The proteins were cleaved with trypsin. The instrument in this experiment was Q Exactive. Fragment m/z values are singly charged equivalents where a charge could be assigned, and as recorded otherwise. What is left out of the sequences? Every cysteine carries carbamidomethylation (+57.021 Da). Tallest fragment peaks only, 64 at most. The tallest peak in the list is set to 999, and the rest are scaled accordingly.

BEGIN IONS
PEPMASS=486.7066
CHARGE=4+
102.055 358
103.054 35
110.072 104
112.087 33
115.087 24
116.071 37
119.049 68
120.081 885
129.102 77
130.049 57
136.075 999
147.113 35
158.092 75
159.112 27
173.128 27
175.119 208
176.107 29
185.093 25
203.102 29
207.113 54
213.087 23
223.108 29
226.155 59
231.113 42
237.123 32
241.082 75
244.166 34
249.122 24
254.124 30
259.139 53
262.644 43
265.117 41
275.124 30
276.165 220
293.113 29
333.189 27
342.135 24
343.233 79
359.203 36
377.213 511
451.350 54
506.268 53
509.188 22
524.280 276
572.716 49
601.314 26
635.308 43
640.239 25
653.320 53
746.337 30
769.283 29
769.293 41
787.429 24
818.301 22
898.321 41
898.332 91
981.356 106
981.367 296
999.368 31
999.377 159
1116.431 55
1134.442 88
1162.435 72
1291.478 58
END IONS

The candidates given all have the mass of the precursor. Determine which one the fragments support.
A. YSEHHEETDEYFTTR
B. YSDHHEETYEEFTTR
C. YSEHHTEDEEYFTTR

The answer is B.

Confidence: 99%
Matched peaks: 102.055 [immonium E], 110.072 [immonium H], 112.087 [immonium R-NH3], 120.081 [immonium F], 136.075 [immonium Y], 158.092 [y1-NH3], 175.119 [y1], 185.093 [int. TT-H2O], 203.102 [int. TT], 223.108 [a2], 231.113 [int. FT-H2O], 237.123 [int. TY-CO], 249.122 [int. FT], 259.139 [y2-NH3], 262.644 [y4²⁺], 265.117 [int. TY], 275.124 [int. HH], 276.165 [y2], 293.113 [int. YE], 359.203 [y3-H2O], 377.213 [y3], 506.268 [y4-H2O], 524.280 [y4], 572.716 [b9-H2O²⁺], 635.308 [y5-H2O], 640.239 [b5], 653.320 [y5], 769.293 [b6], 898.332 [b7], 981.367 [b8-H2O], 999.377 [b8], 1134.442 [a9], 1162.435 [b9], 1291.478 [b10]